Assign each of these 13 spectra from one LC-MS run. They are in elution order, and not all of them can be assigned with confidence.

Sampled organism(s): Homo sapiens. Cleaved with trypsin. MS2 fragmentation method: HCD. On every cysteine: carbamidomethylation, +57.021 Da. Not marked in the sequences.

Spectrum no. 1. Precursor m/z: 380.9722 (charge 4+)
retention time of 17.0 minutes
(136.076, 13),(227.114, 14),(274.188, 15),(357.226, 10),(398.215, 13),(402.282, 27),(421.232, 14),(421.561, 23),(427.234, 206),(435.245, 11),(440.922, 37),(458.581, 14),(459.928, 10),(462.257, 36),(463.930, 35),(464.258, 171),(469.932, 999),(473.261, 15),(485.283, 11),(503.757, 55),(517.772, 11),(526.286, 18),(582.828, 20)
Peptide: LSRLQYSRDVRK [99%]
Mods: none
Chemical formula: C65H113N23O19
From protein: Integrin alpha-3 (ITGA3, P26006)
Assignments:
ion	m/z
imm(Y)	136.076
b3	357.226
y3	402.282
y10^3	440.922
y7^2	462.257
y11^3	469.932
internal-SRLQ	485.283
y8-NH3^2	517.772
y8^2	526.286
y9^2	582.828

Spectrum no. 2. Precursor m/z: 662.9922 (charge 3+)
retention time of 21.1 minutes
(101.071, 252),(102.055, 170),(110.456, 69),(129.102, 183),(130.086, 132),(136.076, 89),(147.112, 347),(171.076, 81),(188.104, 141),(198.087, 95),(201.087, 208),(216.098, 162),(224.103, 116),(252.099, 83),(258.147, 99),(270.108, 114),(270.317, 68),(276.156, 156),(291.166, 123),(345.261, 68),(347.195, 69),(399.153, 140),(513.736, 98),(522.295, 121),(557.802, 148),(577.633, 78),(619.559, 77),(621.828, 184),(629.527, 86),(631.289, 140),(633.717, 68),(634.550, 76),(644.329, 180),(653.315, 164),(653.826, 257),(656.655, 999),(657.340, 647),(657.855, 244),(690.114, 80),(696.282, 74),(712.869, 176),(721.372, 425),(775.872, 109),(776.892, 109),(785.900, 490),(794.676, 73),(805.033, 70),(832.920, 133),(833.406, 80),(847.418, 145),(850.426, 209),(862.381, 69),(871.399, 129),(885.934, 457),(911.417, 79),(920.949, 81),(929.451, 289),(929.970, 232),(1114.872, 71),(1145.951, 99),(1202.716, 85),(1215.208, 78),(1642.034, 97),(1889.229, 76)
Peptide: QSAEEQAQARAQAQAAAEK with an M+1 precursor [90%]
Mods: none
Chemical formula: C79H132N28O32
From protein: Plectin (PLEC, Q15149)
Assignments:
ion	m/z
a1	101.071
imm(E)	102.055
y1-H2O	129.102
y1-NH3	130.086
y1	147.112
a2	188.104
b2-H2O	198.087
internal-AE	201.087
b2	216.098
y2-H2O	258.147
b3-NH3	270.108
y2	276.156
y3	347.195
b4-NH3	399.153
y11^2	557.802
y12^2	621.828
precursor-H2O^3	656.655
y13^2	657.340
y14-NH3^2	712.869
y14^2	721.372
b15-H2O^2	775.872
y15-H2O^2	776.892
y15^2	785.900
y16^2	850.426
y17^2	885.934
b18-H2O^2	911.417
y18-NH3^2	920.949
y18^2	929.451

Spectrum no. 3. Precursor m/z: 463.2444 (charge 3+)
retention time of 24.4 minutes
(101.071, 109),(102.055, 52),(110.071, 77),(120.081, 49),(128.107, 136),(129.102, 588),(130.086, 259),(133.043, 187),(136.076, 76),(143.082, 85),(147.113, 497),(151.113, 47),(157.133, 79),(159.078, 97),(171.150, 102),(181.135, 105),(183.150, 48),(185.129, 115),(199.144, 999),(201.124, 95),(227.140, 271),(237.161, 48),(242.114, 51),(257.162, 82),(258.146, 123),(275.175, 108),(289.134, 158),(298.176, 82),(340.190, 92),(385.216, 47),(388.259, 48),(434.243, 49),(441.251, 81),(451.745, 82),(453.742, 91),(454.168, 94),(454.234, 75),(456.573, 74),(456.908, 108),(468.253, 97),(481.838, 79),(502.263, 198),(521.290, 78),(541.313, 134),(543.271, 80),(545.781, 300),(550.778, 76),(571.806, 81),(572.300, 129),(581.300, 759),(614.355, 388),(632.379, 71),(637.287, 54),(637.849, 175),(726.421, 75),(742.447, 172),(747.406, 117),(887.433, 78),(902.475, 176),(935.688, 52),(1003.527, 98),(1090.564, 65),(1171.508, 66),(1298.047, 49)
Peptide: (ac)-ALASTCKPELQK [99%]
Mods: acetylation on the N-terminus
Chemical formula: C59H102N16O20S
From protein: Protein Niban 1 (NIBAN1, Q9BZQ8)
Assignments:
ion	m/z
imm(Q)	101.071
imm(E)	102.055
y1-H2O	129.102
y1-NH3	130.086
imm(C(cam))	133.043
y1	147.113
internal-LA-CO	157.133
internal-AS	159.078
internal-LA	185.129
a2	199.144
b2	227.140
y2-H2O	257.162
y2-NH3	258.146
y2	275.175
internal-CK	289.134
b3	298.176
internal-PEL	340.190
y3	388.259
y7^2	451.745
b5-H2O	468.253
y8^2	502.263
y9^2	545.781
y10-H2O^2	572.300
y10^2	581.300
y5	614.355
y11^2	637.849
y6	742.447
y7	902.475
y8	1003.527
y9	1090.564

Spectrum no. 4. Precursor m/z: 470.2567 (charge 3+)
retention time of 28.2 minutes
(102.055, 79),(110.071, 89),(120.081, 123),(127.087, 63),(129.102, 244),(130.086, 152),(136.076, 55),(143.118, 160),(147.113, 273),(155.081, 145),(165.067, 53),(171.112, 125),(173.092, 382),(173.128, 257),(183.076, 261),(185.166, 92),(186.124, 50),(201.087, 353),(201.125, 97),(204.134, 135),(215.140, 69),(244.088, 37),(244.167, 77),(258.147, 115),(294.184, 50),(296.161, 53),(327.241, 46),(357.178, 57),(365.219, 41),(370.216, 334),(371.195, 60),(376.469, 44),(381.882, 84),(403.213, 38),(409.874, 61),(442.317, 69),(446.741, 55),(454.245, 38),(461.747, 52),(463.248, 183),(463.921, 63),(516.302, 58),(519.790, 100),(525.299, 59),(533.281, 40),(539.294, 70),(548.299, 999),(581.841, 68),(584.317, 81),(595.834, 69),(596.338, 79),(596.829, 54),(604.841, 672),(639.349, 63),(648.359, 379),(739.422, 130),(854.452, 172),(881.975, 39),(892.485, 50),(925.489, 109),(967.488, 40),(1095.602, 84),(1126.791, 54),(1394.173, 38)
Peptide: (ac)-ASLGLADHRELGK [99%]
Mods: acetylation on the N-terminus
Chemical formula: C60H101N19O20
From protein: Nck-associated protein 1 (NCKAP1, Q9Y2A7)
Assignments:
ion	m/z
imm(E)	102.055
imm(H)	110.071
y1-H2O	129.102
y1-NH3	130.086
internal-LG-CO	143.118
y1	147.113
internal-LG	171.112
a2	173.092
internal-SL-CO	173.128
b2-H2O	183.076
y2-H2O	186.124
b2	201.087
internal-SL	201.125
y2	204.134
internal-SLG	258.147
b3-H2O	296.161
internal-GLAD	357.178
y6^2	370.216
b4	371.195
y8-H2O^2	454.245
y8^2	463.248
y9^2	519.790
y10-H2O^2	539.294
y10^2	548.299
y11-H2O^2	595.834
y11-H2O^2 isotope	596.338
y11^2	604.841
y12-H2O^2	639.349
y12^2	648.359
y6	739.422
y7	854.452
y8	925.489
y10	1095.602

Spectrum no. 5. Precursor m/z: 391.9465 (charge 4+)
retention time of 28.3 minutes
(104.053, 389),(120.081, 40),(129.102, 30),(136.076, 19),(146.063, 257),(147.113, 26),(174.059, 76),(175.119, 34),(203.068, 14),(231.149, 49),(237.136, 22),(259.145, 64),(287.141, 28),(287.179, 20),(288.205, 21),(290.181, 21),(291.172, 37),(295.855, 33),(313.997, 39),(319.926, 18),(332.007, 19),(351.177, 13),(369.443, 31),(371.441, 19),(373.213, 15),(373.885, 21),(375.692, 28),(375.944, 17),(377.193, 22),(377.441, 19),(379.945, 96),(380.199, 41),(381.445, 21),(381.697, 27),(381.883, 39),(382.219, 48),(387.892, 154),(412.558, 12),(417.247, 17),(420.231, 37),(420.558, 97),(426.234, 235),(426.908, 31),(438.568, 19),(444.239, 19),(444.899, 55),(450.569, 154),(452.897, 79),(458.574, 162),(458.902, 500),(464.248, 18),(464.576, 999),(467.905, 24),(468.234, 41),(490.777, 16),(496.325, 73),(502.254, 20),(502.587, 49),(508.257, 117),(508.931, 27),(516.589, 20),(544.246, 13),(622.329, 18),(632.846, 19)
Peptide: (ac)-MDDFERRRELR [98%]
Mods: acetylation on the N-terminus
Chemical formula: C64H105N23O21S
From protein: Caldesmon (CALD1, Q05682)
Assignments:
ion	m/z
imm(M)	104.053
imm(F)	120.081
a1	146.063
b1	174.059
y1	175.119
y4^2	287.179
y2	288.205
y8^4	291.172
y6^3	295.855
y9^4	319.926
y8^3	387.892
y3	417.247
y9^3	426.234
y10^3	464.576

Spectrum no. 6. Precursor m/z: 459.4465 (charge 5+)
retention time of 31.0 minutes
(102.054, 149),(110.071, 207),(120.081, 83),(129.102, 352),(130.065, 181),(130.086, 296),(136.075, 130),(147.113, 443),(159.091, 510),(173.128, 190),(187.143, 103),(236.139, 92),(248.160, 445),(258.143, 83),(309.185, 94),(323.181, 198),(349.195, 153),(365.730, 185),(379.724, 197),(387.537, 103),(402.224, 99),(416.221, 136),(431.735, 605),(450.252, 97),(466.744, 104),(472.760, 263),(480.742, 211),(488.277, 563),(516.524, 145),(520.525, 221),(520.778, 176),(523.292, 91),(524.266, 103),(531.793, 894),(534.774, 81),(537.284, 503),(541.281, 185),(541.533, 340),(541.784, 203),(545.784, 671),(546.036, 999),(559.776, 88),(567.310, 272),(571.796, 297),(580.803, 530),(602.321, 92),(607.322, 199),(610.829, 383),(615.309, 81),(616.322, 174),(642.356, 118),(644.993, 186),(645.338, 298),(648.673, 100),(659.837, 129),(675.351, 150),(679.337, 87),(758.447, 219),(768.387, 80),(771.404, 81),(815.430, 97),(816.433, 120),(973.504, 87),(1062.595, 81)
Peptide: ITHRIHWESASLLRSEETK [99%]
Mods: none
Chemical formula: C100H161N31O31
From protein: Complement C3 (C3, P01024)
Assignments:
ion	m/z
imm(E)	102.054
imm(H)	110.071
y1-H2O	129.102
y1-NH3	130.086
y1	147.113
imm(W)	159.091
a2	187.143
y2	248.160
b6^2	379.724
b9^3	387.537
y7^2	431.735
b7^2	472.760
y8^2	488.277
y9^2	531.793
b8^2	537.284
y10^2	567.310
b9-H2O^2	571.796
b9^2	580.803
y11-NH3^2	602.321
b10-H2O^2	607.322
y11^2	610.829
b10^2	616.322
b11^2	659.837
y12^2	675.351
b6	758.447
y13^2	768.387

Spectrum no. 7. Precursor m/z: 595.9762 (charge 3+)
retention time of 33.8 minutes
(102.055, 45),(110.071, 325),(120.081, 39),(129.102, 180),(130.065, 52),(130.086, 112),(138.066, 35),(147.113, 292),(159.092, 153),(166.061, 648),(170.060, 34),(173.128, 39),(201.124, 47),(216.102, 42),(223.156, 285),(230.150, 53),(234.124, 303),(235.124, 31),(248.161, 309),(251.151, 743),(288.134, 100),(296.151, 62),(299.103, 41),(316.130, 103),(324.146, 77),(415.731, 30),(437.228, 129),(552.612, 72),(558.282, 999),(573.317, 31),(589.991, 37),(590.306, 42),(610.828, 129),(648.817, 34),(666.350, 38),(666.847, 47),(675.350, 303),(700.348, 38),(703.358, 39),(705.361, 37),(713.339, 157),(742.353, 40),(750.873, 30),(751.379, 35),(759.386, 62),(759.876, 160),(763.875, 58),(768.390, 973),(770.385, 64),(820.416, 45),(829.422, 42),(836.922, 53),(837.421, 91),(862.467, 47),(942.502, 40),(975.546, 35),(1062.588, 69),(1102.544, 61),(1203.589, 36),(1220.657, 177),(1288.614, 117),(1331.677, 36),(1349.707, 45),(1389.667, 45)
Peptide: IHWESASLLRSEETK [99%]
Mods: none
Chemical formula: C78H124N22O26
From protein: Complement C3 (C3, P01024)
Assignments:
ion	m/z
imm(E)	102.055
imm(H)	110.071
y1-H2O	129.102
y1-NH3	130.086
y1	147.113
imm(W)	159.092
internal-SL-CO	173.128
internal-SL	201.124
a2	223.156
y2-H2O	230.150
y2	248.161
b2	251.151
y5-H2O^2	288.134
internal-HW-CO	296.151
internal-WE	316.130
internal-HW	324.146
b3	437.228
y14^3	558.282
precursor-NH3^3	590.306
y11^2	610.828
y12-H2O^2	666.350
y12-NH3^2	666.847
y12^2	675.350
b12^2	705.361
y13-H2O^2	759.386
y13-NH3^2	759.876
y13^2	768.390
b14^2	820.416
y14^2	836.922
y14^2 isotope	837.421
y7	862.467
y8	975.546
y9	1062.588
y11	1220.657
y12-H2O	1331.677
y12	1349.707

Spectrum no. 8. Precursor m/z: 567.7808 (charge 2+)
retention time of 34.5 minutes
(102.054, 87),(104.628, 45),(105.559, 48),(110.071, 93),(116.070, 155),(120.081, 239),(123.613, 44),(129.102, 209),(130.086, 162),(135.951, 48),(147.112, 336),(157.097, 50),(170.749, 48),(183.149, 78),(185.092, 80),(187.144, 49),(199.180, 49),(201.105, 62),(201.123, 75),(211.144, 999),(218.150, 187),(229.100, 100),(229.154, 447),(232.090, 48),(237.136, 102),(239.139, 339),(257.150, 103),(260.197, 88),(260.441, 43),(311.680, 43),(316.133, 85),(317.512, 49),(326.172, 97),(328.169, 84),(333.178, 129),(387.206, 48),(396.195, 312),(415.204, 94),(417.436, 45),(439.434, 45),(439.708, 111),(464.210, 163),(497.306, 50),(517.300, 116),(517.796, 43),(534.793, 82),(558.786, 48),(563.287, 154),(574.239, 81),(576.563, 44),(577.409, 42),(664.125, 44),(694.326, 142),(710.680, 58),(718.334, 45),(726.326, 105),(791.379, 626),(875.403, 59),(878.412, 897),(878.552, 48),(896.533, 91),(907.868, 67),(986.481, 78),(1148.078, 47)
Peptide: (ac)-TISPMVMDAK [99%]
Mods: acetylation on the N-terminus
Chemical formula: C48H83N11O16S2
From protein: Vinculin (VCL, P18206)
Assignments:
ion	m/z
a1	116.070
y1-H2O	129.102
y1-NH3	130.086
y1	147.112
internal-SP-CO	157.097
internal-SP	185.092
internal-PM-CO	201.105
y2-NH3	201.123
y2	218.150
internal-PM	229.100
a2	229.154
b2-H2O	239.139
b2	257.150
internal-SPM	316.133
b3-H2O	326.172
internal-PMV	328.169
y3	333.178
y7^2	396.195
internal-SPMV	415.204
y8^2	439.708
y5	563.287
internal-PMVMD	574.239
y6	694.326
y7	791.379
y8	878.412

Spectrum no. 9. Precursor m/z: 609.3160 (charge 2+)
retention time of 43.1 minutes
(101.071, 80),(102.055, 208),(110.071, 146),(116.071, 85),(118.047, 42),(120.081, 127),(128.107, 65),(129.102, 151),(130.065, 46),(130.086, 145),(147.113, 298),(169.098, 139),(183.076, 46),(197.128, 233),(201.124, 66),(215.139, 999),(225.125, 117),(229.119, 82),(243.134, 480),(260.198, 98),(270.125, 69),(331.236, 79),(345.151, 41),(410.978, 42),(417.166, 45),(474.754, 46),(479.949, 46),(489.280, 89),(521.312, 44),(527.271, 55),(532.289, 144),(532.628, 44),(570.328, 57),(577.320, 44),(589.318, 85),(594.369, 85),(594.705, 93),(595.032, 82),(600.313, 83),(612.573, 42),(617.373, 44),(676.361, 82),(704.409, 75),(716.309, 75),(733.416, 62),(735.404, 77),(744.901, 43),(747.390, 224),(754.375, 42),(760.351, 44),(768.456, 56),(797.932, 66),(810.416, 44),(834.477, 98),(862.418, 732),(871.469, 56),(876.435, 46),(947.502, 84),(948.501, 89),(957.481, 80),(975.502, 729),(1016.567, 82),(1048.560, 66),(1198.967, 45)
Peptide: (ac)-SLLDASEEAIK [99%]
Mods: acetylation on the N-terminus
Chemical formula: C52H88N12O21
From protein: Vinculin (VCL, P18206)
Assignments:
ion	m/z
a1	102.055
y1-H2O	129.102
y1-NH3	130.086
y1	147.113
internal-LD-CO	201.124
a2	215.139
b2-H2O	225.125
internal-LD	229.119
b2	243.134
y2	260.198
y3	331.236
internal-ASEE	417.166
y5	589.318
precursor-H2O^2	600.313
y7	747.390
y8	862.418
y9	975.502

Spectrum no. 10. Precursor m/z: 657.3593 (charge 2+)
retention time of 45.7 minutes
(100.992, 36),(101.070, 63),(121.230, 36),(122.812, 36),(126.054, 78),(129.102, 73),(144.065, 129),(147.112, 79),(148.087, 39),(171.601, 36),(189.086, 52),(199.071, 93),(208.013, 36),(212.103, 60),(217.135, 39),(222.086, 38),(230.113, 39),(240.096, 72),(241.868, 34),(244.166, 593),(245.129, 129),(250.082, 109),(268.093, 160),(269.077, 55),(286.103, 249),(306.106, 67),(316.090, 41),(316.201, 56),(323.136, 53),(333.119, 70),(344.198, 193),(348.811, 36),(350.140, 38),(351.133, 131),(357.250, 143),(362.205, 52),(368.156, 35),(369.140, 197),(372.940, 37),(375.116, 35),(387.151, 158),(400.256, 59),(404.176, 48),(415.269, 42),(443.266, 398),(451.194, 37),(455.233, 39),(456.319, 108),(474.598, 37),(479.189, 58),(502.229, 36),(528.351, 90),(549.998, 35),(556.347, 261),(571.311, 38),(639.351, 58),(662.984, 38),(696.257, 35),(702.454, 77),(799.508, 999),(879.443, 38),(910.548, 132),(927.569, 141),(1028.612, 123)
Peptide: (ac)-ENTQPFVVLPK [99%]
Mods: acetylation on the N-terminus
Chemical formula: C61H96N14O18
From protein: Protein Niban 1 (NIBAN1, Q9BZQ8)
Assignments:
ion	m/z
imm(Q)	101.070
y1-H2O	129.102
a1	144.065
y1	147.112
internal-TQ-H2O	212.103
internal-PF-CO	217.135
internal-TQ	230.113
y2	244.166
internal-PF	245.129
b2-H2O	268.093
b2-NH3	269.077
b2	286.103
internal-PFV	344.198
y3	357.250
b3-H2O	369.140
b3	387.151
y7^2	400.256
internal-PFVV	443.266
y4	456.319
internal-PFVVL	556.347
y6	702.454
y7	799.508
y8-NH3	910.548
y8	927.569
y9	1028.612

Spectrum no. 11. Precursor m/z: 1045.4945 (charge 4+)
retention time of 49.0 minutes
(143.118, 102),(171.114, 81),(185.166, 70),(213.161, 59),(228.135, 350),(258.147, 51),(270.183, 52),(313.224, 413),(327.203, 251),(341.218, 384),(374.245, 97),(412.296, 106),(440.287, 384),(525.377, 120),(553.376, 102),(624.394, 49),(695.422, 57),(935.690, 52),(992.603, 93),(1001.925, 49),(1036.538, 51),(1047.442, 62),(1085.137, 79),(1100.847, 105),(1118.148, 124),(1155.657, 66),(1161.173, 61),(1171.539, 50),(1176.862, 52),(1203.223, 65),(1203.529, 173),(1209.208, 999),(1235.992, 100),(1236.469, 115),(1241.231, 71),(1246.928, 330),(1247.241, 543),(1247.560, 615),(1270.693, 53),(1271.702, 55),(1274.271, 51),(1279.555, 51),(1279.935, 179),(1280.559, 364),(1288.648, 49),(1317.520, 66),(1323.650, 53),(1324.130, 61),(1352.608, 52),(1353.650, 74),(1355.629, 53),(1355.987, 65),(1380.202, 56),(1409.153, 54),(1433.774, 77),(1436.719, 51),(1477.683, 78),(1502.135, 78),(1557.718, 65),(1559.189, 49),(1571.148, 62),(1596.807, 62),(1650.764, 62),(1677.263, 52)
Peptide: LGGIVLPNDGQCHLENNMYTMSHYYDYPSIAHLVQK with an M+1 precursor [75%]; alternatively LGGIVLPN(deam)DGQCHLENNMYTMSHYYDYPSIAHLVQK [5%]
From protein: Integrin beta-1 (ITGB1, P05556)
Assignments, assuming the first:
ion	m/z
a2	143.118
b2	171.114
internal-IV-CO	185.166
internal-IV	213.161
b3	228.135
y2-NH3	258.147
internal-GIV	270.183
a4	313.224
internal-GGIV	327.203
b4	341.218
y3	374.245
a5	412.296
b5	440.287
a6	525.377
b6	553.376
y5	624.394
y6	695.422
y9	992.603
y10	1155.657
y29^3	1176.862
y30^3	1209.208
y11	1270.693
y11 isotope	1271.702
y21-NH3^2	1279.555
y32^3	1279.935
y22^2	1352.608
y35^3	1355.629
y23^2	1409.153
y24^2	1477.683
y25^2	1557.718
y13	1596.807

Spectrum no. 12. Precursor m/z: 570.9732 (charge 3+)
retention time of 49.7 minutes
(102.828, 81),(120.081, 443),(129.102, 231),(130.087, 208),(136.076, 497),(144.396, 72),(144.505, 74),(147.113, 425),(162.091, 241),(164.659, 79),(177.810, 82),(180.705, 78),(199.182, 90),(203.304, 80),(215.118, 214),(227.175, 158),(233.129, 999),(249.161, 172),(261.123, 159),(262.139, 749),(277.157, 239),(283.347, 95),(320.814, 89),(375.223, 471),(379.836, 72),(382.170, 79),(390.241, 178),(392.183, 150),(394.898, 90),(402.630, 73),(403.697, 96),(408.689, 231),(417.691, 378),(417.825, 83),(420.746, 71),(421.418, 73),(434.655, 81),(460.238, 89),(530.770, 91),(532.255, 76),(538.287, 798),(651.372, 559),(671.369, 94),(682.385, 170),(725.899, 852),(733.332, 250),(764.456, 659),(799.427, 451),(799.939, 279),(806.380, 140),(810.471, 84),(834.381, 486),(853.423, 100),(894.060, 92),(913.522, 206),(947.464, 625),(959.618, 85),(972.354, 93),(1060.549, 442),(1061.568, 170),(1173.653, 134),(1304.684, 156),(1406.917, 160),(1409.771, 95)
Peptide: (ac)-AFSDRNTLIIYLDK [99%]
Mods: acetylation on the N-terminus
Chemical formula: C78H123N19O24
From protein: Complement C3 (C3, P01024)
Assignments:
ion	m/z
imm(F)	120.081
y1-H2O	129.102
y1-NH3	130.087
imm(Y)	136.076
y1	147.113
internal-LI-CO	199.182
internal-LI	227.175
a2	233.129
internal-IY-CO	249.161
b2	261.123
y2	262.139
internal-IY	277.157
y3	375.223
internal-IIY	390.241
internal-YLD	392.183
b7-H2O^2	408.689
b7^2	417.691
b9^2	530.770
y4	538.287
y5	651.372
y11^2	682.385
y12^2	725.899
b6	733.332
y6	764.456
y13^2	799.427
a7	806.380
b7	834.381
b8	947.464
b9	1060.549

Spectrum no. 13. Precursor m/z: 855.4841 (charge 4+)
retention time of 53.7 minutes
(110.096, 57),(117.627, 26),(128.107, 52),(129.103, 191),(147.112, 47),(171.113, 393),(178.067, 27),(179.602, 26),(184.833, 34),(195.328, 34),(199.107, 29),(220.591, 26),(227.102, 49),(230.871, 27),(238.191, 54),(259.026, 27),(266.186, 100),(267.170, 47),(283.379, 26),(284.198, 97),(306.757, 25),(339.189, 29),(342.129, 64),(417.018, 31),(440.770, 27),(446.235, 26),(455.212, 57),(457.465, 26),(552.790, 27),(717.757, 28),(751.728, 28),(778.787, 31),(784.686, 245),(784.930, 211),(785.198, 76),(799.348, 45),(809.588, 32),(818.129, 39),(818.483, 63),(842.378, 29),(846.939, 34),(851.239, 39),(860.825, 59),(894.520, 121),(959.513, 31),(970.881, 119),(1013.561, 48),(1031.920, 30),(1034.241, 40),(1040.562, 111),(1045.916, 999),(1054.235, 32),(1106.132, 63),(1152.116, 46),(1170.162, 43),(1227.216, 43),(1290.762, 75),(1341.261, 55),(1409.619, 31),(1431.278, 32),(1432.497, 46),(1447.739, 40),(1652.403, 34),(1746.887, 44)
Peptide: (ac)-LKPEDITQIQPQQLVLRLRSGEPQTFTLK [90%]
Mods: acetylation on the N-terminus
Chemical formula: C153H256N42O46
From protein: Integrin beta-1 (ITGB1, P05556)
Assignments:
ion	m/z
a1	128.107
y1-H2O	129.103
y1	147.112
b2-H2O	266.186
b2-NH3	267.170
b2	284.198
internal-PED	342.129
internal-PEDI	455.212
y27^4	784.686
y27^4 isotope	784.930
y21^3	818.129
precursor-NH3^4	851.239
y22^3	860.825
y23^3	894.520
y26^3	1013.561
y27^3	1045.916
y19^2	1106.132
y20^2	1170.162
y23^2	1341.261